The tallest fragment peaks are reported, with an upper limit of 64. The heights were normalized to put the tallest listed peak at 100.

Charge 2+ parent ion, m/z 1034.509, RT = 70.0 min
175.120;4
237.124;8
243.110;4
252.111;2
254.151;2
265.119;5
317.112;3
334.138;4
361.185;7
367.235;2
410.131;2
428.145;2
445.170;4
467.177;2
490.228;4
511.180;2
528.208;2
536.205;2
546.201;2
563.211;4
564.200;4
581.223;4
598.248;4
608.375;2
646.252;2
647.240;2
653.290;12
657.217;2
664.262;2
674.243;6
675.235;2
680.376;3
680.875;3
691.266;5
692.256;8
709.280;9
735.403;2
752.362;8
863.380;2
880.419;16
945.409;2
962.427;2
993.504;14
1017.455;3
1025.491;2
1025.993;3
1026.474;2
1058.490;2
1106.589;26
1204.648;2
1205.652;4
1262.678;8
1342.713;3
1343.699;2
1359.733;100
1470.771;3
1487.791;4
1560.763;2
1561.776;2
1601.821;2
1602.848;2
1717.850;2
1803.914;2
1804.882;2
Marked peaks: y1 = 175.120, y3 = 361.185, y4 = 490.228, y5 = 653.290, y6 = 752.362, y7 = 880.419, y8 = 993.504, y9 = 1106.589, y10 = 1205.652, y11 = 1262.678, y12 = 1359.733, y12²⁺ = 680.376, y13 = 1487.791, y14 = 1601.821, b2 = 265.119, b4 = 467.177, b5 = 581.223, b6 = 709.280, b9 = 962.427, y12-NH3 = 1342.713, y13-NH3 = 1470.771, b3-H2O = 334.138, b5-H2O = 563.211, b5-NH3 = 564.200, b6-H2O = 691.266, b6-NH3 = 692.256, b10-NH3 = 1058.490, b14-H2O = 1560.763, a2 = 237.124, parent-NH3²⁺ = 1025.993, int. NQ = 243.110, int. PGV = 254.151, int. SDN = 317.112, int. PGVL = 367.235, int. SDNQ = 445.170, int. PGVLIQ = 608.375, y12²⁺ isotope = 680.875, b14-H2O isotope = 1561.776
Top hit: TYSDNQPGVLIQVYEGER
Match probability: 0.99
Modified residues: none

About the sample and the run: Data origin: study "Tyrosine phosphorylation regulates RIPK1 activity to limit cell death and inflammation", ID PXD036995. This sample is of Homo sapiens origin. Sample details: strain: HEK293T; material: cells; genotype: overexpression of Flag-tagged human RIPK1; treatment: anti-Flag pull-down of Flag-RIPK1; extract: anti-Flag immunoprecipitate, in-gel tryptic digest. Proteins were proteolysed with trypsin. Spectra were acquired by HCD fragmentation; the instrument was Orbitrap Fusion.